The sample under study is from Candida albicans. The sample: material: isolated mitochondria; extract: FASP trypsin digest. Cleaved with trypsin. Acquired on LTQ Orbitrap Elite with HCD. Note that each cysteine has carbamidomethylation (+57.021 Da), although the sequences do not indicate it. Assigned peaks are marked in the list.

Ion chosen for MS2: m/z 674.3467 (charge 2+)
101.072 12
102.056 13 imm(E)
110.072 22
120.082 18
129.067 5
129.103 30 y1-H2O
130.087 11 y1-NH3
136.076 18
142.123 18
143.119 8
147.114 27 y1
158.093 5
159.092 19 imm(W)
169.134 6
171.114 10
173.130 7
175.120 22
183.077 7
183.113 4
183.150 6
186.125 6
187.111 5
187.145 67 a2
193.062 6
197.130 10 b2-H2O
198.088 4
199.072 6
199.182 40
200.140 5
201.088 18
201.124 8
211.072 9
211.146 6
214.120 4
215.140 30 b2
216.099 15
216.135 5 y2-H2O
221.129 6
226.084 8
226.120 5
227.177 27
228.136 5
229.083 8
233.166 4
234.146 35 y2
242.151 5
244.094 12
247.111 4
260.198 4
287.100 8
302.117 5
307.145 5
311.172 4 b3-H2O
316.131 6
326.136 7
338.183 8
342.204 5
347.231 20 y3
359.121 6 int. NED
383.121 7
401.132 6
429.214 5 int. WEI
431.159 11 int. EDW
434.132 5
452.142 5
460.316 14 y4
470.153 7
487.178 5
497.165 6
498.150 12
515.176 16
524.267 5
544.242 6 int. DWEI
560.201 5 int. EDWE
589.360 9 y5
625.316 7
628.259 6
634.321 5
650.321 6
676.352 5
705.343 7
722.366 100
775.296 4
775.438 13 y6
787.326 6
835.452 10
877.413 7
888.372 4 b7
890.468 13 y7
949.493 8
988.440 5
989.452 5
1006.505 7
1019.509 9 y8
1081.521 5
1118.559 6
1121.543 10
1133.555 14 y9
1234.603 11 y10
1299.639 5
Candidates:
1. ITNEDWEIISK (very high)
Chemical formula: C60H94N14O21; Theoretical neutral mass: 1346.6718 Da; Mass error: +5.2 ppm; Cleavages seen: 10 of 10; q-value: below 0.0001; Protein: Protein phosphatase 2A structural subunit (TPD3, Q5ADN1); Protein positions: 209-219; Observed mass: 1346.679 Da; Order not fixed by the main ion series: none